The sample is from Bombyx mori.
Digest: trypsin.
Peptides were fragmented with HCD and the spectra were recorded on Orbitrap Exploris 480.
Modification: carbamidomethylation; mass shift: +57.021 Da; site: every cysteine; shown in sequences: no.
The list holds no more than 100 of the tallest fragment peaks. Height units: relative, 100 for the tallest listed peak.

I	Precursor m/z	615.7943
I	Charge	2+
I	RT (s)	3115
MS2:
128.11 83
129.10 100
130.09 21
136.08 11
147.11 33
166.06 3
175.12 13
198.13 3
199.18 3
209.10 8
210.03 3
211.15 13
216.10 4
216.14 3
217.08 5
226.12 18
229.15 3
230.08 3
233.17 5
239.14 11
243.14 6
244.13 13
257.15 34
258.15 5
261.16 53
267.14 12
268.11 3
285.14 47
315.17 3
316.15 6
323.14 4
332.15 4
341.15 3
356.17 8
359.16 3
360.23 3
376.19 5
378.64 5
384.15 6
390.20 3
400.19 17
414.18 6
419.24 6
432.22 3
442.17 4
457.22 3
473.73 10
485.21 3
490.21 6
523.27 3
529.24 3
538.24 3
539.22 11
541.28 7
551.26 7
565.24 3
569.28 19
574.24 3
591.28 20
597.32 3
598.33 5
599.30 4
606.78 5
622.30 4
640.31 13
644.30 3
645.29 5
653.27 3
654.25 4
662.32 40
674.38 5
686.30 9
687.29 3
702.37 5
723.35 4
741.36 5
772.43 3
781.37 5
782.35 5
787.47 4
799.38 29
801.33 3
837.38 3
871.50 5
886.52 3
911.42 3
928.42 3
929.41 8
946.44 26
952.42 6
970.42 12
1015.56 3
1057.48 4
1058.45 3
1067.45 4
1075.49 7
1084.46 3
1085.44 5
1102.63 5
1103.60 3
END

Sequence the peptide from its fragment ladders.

Precursor (2+) at m/z 615.7943: neutral mass 1229.574 Da.

y-ion ladder, read starting at the C-terminus, from H2O plus a proton (19.018):
y1 147.11: +128.09 = K
y2 261.16: +114.05 = N
y3 376.19: +115.03 = D
y5 591.28: +215.09 = a gap consistent with N + T, or Q + S
y6 662.32: +71.04 = A
y7 799.38: +137.06 = H
y8 946.44: +147.06 = F
y9 1075.49: +129.05 = E
The gap from the last y ion to the whole peptide (MH+) is 155.09, which corresponds to L/I with the terminal +42.01

Start at 1.007 (a proton) and follow the b series from the N-terminus:
b2 285.14: +284.13 = a gap consistent with F + H
b3 432.22: +147.08 = F
b4 569.28: +137.06 = H
b5 640.31: +71.03 = A
b6 741.36: +101.05 = T

From b 741.36, y 376.19 and the neutral mass: 114.04 = N

The peptide comes out as [Acetyl]-LEFHATNDNK, calculated mass 1229.568 Da. The masses do not tell L from I, so that choice is not read from the ladders.

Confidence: 0.90
Marked peaks: a1 = 128.11 | y1-H2O = 129.10 | y1-NH3 = 130.09 | y1 = 147.11 | int TN = 216.10 | int ND = 230.08 | y2-NH3 = 244.13 | a2 = 257.15 | y2 = 261.16 | b2-H2O = 267.14 | b2 = 285.14 | int FHA = 356.17 | y3-NH3 = 359.16 | y3 = 376.19 | y7(2+) = 400.19 | b3 = 432.22 | y8(2+) = 473.73 | int EFHA = 485.21 | y9-H2O(2+) = 529.24 | a4 = 541.28 | b4-H2O = 551.26 | b4 = 569.28 | y5 = 591.28 | b5-H2O = 622.30 | b5 = 640.31 | y6-H2O = 644.30 | y6-NH3 = 645.29 | y6 = 662.32 | b6-H2O = 723.35 | b6 = 741.36 | y7-H2O = 781.37 | y7-NH3 = 782.35 | y7 = 799.38 | y8-NH3 = 929.41 | y8 = 946.44 | b8-H2O = 952.42 | y9-H2O = 1057.48 | b9-NH3 = 1067.45 | y9 = 1075.49